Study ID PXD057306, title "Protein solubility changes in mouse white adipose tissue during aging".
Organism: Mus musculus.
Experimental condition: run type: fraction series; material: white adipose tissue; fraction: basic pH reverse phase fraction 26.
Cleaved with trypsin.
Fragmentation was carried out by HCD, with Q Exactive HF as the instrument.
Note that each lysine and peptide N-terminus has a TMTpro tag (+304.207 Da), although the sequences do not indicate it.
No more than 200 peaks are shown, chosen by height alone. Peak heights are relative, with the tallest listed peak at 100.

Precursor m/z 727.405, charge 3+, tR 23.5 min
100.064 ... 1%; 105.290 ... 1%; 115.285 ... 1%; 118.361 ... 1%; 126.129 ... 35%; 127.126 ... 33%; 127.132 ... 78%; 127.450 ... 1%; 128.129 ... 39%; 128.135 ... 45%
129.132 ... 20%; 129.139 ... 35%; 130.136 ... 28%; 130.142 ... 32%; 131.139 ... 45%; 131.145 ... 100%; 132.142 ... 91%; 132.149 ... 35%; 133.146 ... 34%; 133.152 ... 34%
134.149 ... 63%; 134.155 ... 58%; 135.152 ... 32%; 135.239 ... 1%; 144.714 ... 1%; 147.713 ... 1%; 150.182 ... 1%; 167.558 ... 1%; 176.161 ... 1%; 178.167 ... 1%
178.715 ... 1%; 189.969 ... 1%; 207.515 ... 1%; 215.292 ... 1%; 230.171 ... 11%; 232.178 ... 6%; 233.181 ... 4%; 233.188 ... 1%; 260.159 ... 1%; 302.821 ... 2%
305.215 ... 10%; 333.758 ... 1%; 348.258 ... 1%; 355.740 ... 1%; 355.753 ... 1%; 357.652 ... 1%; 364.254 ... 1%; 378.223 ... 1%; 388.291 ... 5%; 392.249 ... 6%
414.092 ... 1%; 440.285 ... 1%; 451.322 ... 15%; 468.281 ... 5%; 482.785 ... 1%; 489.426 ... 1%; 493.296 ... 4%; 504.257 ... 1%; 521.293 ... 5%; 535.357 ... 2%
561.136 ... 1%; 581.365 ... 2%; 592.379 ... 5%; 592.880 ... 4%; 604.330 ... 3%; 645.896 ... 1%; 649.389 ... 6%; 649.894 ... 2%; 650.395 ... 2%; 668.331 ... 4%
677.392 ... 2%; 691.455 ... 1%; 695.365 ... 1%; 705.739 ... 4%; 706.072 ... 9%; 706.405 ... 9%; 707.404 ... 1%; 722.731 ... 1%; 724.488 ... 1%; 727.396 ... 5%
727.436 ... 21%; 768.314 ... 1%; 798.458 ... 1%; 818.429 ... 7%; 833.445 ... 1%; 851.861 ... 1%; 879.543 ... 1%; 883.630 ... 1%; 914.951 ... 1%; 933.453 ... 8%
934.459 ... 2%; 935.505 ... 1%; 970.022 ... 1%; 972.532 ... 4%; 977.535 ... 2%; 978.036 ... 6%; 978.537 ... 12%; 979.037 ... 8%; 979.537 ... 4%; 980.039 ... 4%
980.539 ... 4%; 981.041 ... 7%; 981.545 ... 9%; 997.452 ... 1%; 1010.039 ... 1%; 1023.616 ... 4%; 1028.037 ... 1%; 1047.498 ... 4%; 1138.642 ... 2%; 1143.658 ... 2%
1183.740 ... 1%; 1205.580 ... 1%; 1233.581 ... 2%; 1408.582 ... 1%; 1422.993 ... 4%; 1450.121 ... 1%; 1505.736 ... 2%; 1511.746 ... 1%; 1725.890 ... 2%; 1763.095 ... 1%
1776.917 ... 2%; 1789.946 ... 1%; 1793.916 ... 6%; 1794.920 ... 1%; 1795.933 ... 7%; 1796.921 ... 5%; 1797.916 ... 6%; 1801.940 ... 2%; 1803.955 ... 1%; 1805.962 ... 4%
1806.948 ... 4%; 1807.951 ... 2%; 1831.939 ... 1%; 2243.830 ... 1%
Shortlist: {"SEM(ox)VDDNWKK": "99%"}
Modifications: oxidation on M3 | Calculated monoisotopic mass: 2179.1765 Da | Backbone bonds with an ion: 7 of 9 | Protein match: Glutamyl aminopeptidase (Enpep, P16406) | Protein positions: 256-265 | Protein's organism: Mus musculus | Order not shown by the fragments: V4-D6
What each peak is: 126.13 (reporter), 127.13 (reporter), 127.13 (reporter), 128.13 (reporter), 128.14 (reporter), 129.13 (reporter), 129.14 (reporter), 130.14 (reporter), 130.14 (reporter), 131.14 (reporter), 131.15 (reporter), 132.14 (reporter), 132.15 (reporter), 133.15 (reporter), 133.15 (reporter), 134.15 (reporter), 134.16 (reporter), 135.15 (reporter), 305.22 (cleaved tag), 364.25 (a1), 392.25 (b1), 451.32 (y1), 493.30 (a2), 521.29 (b2), 535.36 (y3^2), 592.38 (y4^2), 592.88 (y4^2 M+1), 604.33 (b3-64), 668.33 (b3), 706.07 (parent-64^3), 706.41 (parent-64^3 M+1), 818.43 (b5-64), 883.63 (y2), 933.45 (b6-64), 934.46 (b6-64 M+1), 997.45 (b6), 1047.50 (b7-64), 1233.58 (b8-64)